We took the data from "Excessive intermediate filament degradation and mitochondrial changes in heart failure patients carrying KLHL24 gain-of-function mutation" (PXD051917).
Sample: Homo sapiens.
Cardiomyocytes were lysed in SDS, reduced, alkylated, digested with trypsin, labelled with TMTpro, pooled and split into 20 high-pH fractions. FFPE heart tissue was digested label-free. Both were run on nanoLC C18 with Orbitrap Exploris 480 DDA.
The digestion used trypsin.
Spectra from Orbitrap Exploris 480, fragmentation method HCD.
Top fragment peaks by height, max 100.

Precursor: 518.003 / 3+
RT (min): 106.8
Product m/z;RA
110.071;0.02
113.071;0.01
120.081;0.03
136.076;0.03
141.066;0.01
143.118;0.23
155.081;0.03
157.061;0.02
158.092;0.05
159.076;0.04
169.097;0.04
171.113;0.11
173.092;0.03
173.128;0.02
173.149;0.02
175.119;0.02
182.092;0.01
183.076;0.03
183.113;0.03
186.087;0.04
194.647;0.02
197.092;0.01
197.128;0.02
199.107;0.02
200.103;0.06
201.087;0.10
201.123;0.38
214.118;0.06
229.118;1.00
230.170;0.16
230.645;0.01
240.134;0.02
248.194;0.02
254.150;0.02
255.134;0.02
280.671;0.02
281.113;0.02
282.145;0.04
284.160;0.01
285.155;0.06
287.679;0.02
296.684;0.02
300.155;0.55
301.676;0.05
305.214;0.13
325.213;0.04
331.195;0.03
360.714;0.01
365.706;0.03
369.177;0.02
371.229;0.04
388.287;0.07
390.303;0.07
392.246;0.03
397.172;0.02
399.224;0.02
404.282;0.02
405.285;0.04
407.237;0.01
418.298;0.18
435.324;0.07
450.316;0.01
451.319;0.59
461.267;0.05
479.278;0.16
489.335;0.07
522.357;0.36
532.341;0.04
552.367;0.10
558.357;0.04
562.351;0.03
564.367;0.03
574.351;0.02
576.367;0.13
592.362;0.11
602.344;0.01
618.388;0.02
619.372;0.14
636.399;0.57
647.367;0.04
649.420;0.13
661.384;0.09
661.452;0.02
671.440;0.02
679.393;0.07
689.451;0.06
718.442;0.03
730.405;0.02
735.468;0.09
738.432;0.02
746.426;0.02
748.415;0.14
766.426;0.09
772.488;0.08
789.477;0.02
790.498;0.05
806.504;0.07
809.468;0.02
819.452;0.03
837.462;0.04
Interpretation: (+304.21)-LASLTLPTK(+304.21)
Estimated probability: 99%
Mods: a TMTpro tag on the N-terminus and a TMTpro tag on K9 | Monoisotopic mass: 1550.9893 Da | Bonds covered: 8 of 8 | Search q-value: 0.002 | Protein: Leucine-rich repeat-containing protein 14B (LRRC14B, A6NHZ5) | Precursor neutral mass: 1550.987 Da | Order not shown by the fragments: none
Fragment ions:
305.214: cleaved tag
325.213: y3++
390.303: a1
418.298: b1
451.319: y1
489.335: b2
532.341: y7++
552.367: y2
558.357: b3-H2O
576.367: b3
649.420: y3
661.452: a4
671.440: b4-H2O
689.451: b4
772.488: b5-H2O
790.498: b5